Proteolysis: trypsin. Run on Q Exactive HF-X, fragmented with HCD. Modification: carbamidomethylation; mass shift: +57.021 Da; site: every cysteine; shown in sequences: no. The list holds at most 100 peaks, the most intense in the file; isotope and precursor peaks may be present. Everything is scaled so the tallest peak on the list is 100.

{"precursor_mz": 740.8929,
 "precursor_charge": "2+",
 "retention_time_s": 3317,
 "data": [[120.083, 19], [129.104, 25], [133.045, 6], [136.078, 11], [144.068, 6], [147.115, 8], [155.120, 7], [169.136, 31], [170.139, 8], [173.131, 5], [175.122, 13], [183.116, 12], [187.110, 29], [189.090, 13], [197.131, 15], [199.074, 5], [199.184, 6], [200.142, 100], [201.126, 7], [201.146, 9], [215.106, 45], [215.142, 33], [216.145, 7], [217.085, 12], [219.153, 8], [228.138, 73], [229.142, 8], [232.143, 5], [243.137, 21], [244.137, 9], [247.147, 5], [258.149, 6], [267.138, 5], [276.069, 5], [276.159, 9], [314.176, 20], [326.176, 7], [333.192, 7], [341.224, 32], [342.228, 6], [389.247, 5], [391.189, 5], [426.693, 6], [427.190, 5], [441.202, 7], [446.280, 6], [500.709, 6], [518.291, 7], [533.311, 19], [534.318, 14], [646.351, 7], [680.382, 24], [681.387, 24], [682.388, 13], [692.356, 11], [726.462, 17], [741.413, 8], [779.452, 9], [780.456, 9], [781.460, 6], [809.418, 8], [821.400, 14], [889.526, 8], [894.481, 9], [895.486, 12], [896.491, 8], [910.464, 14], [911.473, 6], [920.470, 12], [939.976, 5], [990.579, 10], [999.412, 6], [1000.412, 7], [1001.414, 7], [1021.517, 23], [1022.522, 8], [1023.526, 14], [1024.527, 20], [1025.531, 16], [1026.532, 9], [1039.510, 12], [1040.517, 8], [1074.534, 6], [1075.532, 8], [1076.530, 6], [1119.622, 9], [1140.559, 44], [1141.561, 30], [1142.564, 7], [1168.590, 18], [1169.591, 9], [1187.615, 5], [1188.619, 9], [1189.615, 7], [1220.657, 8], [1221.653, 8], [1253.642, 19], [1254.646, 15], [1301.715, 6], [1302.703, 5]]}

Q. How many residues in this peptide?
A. 12 residues in total.

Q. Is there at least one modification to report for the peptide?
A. No.

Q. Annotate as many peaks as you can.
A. 129.104 [y1-H2O+], 136.078 [imm Y], 147.115 [y1+], 200.142 [a2+], 201.146 [a2+ 13C], 228.138 [b2+], 229.142 [b2+ 13C], 258.149 [y2-H2O+], 276.159 [y2+], 341.224 [b3+], 342.228 [b3+ 13C], 389.247 [y3+], 518.291 [y4+], 646.351 [y5+], 809.418 [y6+], 910.464 [y7+], 911.473 [y7+ 13C], 1039.510 [y8+], 1040.517 [y8+ 13C], 1074.534 [b9-H2O+], 1140.559 [y9+], 1141.561 [y9+ 13C], 1142.564 [y9+ 13C2], 1187.615 [b10-H2O+], 1253.642 [y10+], 1254.646 [y10+ 13C]

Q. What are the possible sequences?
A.
#1 NLITETYQEIEK (prob. 0.99)
Likely interfering peptide: DVVFTVESTLDEK, charge 2, m/z 741.38; its peaks: 215.106 [b2+], 314.176 [b3+], 391.189 [y3+], 692.356 [y6+], 821.400 [y7+], 920.470 [y8+], 1021.517 [y9+], 1168.590 [y10+]